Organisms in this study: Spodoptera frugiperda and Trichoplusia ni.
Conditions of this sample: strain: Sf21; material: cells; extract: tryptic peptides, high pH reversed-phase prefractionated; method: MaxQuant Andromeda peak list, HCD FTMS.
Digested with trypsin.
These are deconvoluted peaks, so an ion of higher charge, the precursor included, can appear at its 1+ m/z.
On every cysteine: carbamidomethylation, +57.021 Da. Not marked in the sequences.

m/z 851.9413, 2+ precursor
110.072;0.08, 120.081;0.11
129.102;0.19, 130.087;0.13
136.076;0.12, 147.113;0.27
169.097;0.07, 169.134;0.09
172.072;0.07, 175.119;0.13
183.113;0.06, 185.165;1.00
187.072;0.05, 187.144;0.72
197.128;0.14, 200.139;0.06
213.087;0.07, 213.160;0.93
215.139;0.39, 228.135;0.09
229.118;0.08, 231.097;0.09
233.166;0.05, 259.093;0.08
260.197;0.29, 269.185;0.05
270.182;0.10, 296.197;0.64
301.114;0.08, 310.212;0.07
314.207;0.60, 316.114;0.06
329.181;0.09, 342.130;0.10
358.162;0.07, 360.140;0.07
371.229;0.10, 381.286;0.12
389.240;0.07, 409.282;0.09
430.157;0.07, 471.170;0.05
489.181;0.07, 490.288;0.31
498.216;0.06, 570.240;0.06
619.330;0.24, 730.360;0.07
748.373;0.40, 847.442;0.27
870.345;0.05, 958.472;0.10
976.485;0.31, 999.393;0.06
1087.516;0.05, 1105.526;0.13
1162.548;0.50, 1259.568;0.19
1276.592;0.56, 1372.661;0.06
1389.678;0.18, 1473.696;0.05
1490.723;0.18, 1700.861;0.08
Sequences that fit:
1. VLTLNGEEVEETEIK (very high)
Mods: none | Chemical formula: C73H123N17O29 | Calculated mass: 1701.8673 Da | Precursor error: +0.5 ppm | Observed mass: 1701.868 Da | Stretches of unproven order: V1-L2
Marked peaks:
* 129.102 = y1-H2O
* 130.087 = y1-NH3
* 147.113 = y1
* 172.072 = int NG
* 185.165 = a2
* 187.072 = int GE
* 187.144 = int LT-CO
* 197.128 = int LT-H2O
* 200.139 = int LN-CO
* 213.087 = int ET-H2O
* 213.160 = b2
* 215.139 = int LT
* 228.135 = int LN
* 229.118 = int EV
* 231.097 = int ET
* 259.093 = int EE
* 260.197 = y2
* 296.197 = b3-H2O
* 301.114 = int NGE
* 314.207 = b3
* 316.114 = int GEE
* 329.181 = int TLN
* 342.130 = int EET-H2O
* 358.162 = int EEV
* 360.140 = int EET
* 371.229 = y3-H2O
* 389.240 = y3
* 409.282 = b4-H2O
* 430.157 = int NGEE
* 489.181 = int EETE
* 490.288 = y4
* 619.330 = y5
* 730.360 = y6-H2O
* 748.373 = y6
* 847.442 = y7
* 958.472 = y8-H2O
* 976.485 = y8
* 1087.516 = y9-H2O
* 1105.526 = y9
* 1162.548 = y10
* 1259.568 = y11-NH3
* 1276.592 = y11
* 1372.661 = y12-NH3
* 1389.678 = y12
* 1473.696 = y13-NH3
* 1490.723 = y13